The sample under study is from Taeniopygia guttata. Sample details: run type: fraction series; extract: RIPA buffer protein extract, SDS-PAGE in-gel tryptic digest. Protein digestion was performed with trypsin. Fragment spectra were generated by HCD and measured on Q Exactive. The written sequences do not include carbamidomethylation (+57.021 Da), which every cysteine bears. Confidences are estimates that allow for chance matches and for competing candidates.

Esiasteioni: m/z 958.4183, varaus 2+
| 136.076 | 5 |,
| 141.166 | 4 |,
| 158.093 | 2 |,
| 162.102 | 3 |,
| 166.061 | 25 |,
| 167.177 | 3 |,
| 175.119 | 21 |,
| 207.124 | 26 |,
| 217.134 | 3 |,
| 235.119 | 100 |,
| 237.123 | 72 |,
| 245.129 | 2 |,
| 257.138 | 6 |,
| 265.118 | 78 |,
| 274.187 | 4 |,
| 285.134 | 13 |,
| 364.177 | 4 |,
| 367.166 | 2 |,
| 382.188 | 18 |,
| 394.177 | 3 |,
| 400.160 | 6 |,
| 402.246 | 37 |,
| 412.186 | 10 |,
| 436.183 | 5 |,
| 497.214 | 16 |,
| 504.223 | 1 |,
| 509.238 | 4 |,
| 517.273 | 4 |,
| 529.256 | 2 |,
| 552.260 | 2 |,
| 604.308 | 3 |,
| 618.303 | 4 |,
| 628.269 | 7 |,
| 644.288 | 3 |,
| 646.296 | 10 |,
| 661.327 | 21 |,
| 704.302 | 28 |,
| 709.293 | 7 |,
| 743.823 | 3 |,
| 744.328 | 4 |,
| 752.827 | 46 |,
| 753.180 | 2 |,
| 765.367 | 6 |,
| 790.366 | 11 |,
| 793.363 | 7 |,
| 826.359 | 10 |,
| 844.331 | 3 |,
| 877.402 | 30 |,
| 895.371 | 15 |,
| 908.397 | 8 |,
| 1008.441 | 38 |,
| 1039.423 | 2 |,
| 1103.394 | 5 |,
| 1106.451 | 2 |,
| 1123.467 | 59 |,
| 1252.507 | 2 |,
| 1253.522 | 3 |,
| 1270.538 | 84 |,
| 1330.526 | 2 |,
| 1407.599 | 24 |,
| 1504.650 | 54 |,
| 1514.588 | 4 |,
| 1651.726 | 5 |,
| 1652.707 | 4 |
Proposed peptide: TYFPHFDMSQ[Deamidated]GSDQVR
Confidence in the match: confident, 99%
Bond coverage: 14 of 15; Source protein: Hemoglobin alpha, subunit D (HBAD, A0A674HCY7); Species: Taeniopygia guttata; Residues whose order the peaks leave open: T1-Y2
Fragment annotation:
mz,ion
136.08,imm. Y
158.09,y1-NH3
175.12,y1
207.12,internal PH-CO
217.13,internal FP-CO
235.12,internal PH
237.12,a2
245.13,internal FP
257.14,internal HF-CO
265.12,b2
274.19,y2
285.13,internal HF
382.19,internal FPH
394.18,b3-H2O
400.16,internal HFD
402.25,y3
412.19,b3
497.21,internal PHFD
509.24,b4
517.27,y4
529.26,internal FPHF
604.31,y5
618.30,a5
646.30,b5
661.33,y6
704.30,y12^2
743.82,y13-H2O^2
744.33,y13-H2O^2 13C
752.83,y13^2
765.37,a6
790.37,y7
793.36,b6
826.36,y14^2
877.40,y8
908.40,b7
1008.44,y9
1106.45,y10-NH3
1123.47,y10
1270.54,y11
1407.60,y12
1504.65,y13
1514.59,b13
1651.73,y14